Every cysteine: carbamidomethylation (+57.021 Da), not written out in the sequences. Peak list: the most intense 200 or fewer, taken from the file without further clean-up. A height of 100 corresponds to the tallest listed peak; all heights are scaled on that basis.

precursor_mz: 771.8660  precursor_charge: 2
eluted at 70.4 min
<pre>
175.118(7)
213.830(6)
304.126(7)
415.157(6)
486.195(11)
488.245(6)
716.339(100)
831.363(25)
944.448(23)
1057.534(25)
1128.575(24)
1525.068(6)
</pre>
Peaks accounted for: 175.118 [y1]; 488.245 [y4]; 716.339 [y6]; 831.363 [y7]; 944.448 [y8]; 1057.534 [y9]; 1128.575 [y10]; 415.157 [b4]; 486.195 [b5]
Peptide candidates:
1. DGNQALIDPMSPER | almost certain
Modified residues: none
Monoisotopic mass: 1541.7144 Da
Precursor error: +2.0 ppm
Matched intensity: 93%
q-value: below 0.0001
Stretches of unproven order: D1-Q4, P9-M10, S11-E13

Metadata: Source species: Microbacterium sp. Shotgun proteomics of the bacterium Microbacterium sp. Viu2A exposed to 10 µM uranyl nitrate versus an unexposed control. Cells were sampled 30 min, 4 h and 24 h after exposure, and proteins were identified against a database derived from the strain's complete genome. The sample: strain: Viu2A. The protease used was trypsin. Run on Q Exactive HF.